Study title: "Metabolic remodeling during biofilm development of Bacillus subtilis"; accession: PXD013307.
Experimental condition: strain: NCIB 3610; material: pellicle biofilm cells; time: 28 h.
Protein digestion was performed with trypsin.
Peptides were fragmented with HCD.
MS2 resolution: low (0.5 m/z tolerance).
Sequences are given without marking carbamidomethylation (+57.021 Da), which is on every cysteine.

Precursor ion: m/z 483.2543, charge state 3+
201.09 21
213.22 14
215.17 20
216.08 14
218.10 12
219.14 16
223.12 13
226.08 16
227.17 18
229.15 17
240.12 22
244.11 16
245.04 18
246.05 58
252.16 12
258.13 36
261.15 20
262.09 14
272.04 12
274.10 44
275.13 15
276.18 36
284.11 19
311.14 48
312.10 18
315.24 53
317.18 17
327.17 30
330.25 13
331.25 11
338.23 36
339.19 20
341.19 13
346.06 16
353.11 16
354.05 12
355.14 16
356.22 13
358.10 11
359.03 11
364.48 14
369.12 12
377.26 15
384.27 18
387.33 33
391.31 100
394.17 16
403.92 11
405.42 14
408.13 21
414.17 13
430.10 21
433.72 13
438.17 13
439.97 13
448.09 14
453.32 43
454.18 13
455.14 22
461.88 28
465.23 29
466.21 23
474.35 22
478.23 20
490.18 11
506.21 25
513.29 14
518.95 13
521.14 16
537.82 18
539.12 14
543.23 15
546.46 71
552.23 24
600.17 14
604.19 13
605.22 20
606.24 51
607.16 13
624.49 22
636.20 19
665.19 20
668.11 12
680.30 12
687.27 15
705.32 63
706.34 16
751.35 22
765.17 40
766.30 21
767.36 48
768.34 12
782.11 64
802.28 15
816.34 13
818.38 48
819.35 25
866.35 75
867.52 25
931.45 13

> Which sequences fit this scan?
EAGVCLIVSKDEK
How sure: 0.99

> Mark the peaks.
391.31  y3
546.46  y9²⁺
705.32  y6
606.24  y5
311.14  y8³⁺
818.38  y7
276.18  y2
258.13  b3
465.23  b9²⁺
819.35  y7 isotope
624.49  y11²⁺
240.12  b3-H2O
201.09  b2
706.34  y6 isotope
607.16  y5 isotope
931.45  y8

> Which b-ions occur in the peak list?
b2, b3 and b9.